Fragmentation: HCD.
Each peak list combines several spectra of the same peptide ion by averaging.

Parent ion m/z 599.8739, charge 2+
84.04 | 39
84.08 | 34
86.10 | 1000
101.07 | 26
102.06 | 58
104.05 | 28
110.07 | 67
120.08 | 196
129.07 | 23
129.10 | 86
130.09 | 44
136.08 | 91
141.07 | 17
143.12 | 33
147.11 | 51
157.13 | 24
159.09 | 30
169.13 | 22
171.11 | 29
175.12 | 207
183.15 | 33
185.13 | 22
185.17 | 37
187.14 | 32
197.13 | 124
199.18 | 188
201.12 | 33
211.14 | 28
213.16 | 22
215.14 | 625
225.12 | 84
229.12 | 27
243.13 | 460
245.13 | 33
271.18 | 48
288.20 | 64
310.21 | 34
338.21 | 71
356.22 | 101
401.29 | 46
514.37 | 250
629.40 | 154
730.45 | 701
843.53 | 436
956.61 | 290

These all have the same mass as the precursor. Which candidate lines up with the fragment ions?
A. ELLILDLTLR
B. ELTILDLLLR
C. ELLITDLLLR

Choice C, ELLITDLLLR. Matches (b and y ions) = 7 for A, 7 for B and 10 for C.

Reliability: 99%
Interpreted peaks: 175.12 -> y1; 288.20 -> y2; 401.29 -> y3; 514.37 -> y4; 629.40 -> y5; 730.45 -> y6; 843.53 -> y7; 956.61 -> y8; 243.13 -> b2; 356.22 -> b3; 271.18 -> y2-NH3; 225.12 -> b2-H2O; 338.21 -> b3-H2O; 102.06 -> a1; 215.14 -> a2; 201.12 -> int DL-CO; 229.12 -> int DL; 84.04 -> imm. E-H2O; 86.10 -> imm. L/I